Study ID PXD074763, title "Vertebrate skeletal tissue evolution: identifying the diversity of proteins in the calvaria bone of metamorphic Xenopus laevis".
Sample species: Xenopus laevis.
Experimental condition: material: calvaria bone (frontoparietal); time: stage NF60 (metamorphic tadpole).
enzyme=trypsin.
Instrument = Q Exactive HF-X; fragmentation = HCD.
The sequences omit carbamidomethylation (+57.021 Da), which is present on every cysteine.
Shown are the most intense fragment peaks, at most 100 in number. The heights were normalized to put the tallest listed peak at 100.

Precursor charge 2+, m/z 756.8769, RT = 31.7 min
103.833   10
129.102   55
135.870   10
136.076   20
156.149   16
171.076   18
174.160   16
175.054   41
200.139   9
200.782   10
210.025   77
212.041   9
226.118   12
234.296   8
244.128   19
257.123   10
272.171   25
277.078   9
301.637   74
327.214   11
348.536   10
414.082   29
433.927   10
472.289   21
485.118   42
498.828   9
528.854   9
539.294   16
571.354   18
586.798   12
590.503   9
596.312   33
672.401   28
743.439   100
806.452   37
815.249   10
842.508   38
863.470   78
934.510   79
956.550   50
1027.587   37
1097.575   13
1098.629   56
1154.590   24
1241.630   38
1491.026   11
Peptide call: DGVSGYAGPIGPP(ox)GPR
Chance of being right: 70%
Next best: none
Neutral mass: 1511.739 Da
Peak identities:
136.076	immonium Y
226.118	internal-AGP
244.128	a3
272.171	y2
539.294	y5
596.312	y6
806.452	y8
863.470	y9
934.510	y10
1097.575	y11
1154.590	y12
1241.630	y13